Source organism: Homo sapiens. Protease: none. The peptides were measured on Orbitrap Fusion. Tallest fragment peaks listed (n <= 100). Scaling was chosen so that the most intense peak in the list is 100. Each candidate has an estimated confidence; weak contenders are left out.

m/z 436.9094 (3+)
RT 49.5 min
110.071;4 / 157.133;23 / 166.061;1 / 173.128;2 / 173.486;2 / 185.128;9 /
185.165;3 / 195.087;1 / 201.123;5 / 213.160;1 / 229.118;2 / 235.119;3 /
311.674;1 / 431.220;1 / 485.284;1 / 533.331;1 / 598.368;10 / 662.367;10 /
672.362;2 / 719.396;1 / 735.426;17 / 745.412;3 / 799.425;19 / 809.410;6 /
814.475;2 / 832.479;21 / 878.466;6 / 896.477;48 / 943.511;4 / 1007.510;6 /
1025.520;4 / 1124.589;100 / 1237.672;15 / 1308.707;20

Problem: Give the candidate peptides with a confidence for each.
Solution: ALVEPHGRIM(+15.99)GL
P(correct): 99%

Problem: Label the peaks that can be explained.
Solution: immonium H at 110.071 | a2 at 157.133 | b2 at 185.128 | int. LV-CO at 185.165 | int. HG at 195.087 | int. VE-CO at 201.123 | int. LV at 213.160 | int. VE at 229.118 | int. PH at 235.119 | y6-CH4SO at 598.368 | y6 at 662.367 | y7-CH4SO at 735.426 | y7 at 799.425 | y8-CH4SO at 832.479 | y8 at 896.477 | y9-H2O at 1007.510 | y9 at 1025.520 | y10 at 1124.589 | y11 at 1237.672 | prec at 1308.707

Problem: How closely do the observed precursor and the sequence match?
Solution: theoretical_mz=436.9079; error=+3.3 ppm.

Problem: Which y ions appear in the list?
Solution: y6, y7, y8, y9, y10 and y11.